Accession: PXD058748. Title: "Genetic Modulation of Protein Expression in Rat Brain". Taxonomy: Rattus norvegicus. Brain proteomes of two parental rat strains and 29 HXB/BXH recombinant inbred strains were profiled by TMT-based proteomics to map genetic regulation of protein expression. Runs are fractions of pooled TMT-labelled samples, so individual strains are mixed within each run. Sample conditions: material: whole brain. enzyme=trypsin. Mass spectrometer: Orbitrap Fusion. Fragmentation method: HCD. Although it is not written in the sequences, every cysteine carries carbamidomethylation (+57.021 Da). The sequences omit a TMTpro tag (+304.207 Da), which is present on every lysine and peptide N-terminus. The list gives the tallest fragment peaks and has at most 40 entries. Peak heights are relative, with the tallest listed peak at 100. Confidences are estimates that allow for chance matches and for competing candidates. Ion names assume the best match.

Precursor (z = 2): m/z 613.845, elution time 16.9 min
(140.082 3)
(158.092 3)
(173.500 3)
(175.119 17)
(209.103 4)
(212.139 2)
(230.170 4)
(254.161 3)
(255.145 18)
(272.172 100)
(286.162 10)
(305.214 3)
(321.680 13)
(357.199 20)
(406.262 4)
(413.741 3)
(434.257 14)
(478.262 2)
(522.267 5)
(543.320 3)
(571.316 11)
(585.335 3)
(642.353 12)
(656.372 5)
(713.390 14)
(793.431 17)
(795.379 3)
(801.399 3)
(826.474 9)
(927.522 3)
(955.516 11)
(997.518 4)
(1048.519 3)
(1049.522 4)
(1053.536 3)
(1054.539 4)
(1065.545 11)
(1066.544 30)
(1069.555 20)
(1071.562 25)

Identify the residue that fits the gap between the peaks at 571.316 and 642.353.
Between the peaks lies a gap of 71.037, matching alanine (A), for which the residue mass is 71.037.

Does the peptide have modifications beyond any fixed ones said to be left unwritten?
Modifications to report: none.

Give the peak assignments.
m/z 175.119: y1
m/z 272.172: y2
m/z 585.335: y5
m/z 656.372: y6
m/z 793.431: y7
m/z 434.257: b1
m/z 571.316: b2
m/z 642.353: b3
m/z 713.390: b4
m/z 357.199: b4++
m/z 826.474: b5
m/z 413.741: b5++
m/z 955.516: b6
m/z 478.262: b6++
m/z 158.092: y1-NH3
m/z 254.161: y2-H2O
m/z 255.145: y2-NH3
m/z 406.262: a1
m/z 543.320: a2
m/z 927.522: a6
m/z 209.103: int. HA
m/z 305.214: whole tag

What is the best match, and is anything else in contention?
1. EHAALEPR | 0.99

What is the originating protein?
Aconitate hydratase, mitochondrial (Aco2, Q9ER34), residues 672 to 679.

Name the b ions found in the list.
b1, b2, b3, b4, b5 and b6.

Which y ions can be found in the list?
y1, y2, y5, y6 and y7.

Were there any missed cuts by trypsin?
No missed sites.